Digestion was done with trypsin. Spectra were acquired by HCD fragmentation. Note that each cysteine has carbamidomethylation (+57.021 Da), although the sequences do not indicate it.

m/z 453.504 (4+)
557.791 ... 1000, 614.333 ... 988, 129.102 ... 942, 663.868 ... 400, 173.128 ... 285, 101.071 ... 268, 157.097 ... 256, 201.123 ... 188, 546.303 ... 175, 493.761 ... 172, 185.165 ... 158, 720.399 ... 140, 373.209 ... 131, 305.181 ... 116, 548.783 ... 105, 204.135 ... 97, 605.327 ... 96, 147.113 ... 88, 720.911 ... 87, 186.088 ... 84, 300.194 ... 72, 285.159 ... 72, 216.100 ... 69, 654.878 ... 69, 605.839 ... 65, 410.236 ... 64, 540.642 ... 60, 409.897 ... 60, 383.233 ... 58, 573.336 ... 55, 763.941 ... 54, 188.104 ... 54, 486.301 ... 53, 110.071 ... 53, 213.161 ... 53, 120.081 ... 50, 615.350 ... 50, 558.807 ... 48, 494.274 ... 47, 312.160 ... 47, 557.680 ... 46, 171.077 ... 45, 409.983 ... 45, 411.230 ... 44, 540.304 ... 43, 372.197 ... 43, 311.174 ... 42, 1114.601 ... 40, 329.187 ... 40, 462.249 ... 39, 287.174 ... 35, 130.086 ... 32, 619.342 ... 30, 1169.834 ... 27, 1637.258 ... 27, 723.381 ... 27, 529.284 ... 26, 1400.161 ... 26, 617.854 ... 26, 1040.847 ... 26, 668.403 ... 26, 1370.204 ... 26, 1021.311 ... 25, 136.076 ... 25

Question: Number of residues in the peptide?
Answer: Residue count: 17.

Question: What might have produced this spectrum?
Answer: GVQSLVLGAPRYQHTGK 0.99

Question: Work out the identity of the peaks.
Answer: 101.07 is immonium Q; 110.07 is immonium H; 129.10 is a2; 130.09 is y1-17; 136.08 is immonium Y; 147.11 is y1; 157.10 is b2; 173.13 is int(SL-28); 185.17 is int(LV-28); 188.10 is int(QS-28); 201.12 is int(SL); 204.14 is y2; 213.16 is int(LV); 216.10 is int(QS); 285.16 is b3; 287.17 is y3-18; 300.19 is int(SLV); 305.18 is y3; 372.20 is y10^3; 493.76 is y8^2; 529.28 is y9^2; 548.78 is y10-18^2; 557.79 is y10^2; 605.33 is y11-18^2; 614.33 is y11^2; 663.87 is y12^2

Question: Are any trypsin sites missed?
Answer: 1 missed, following R11.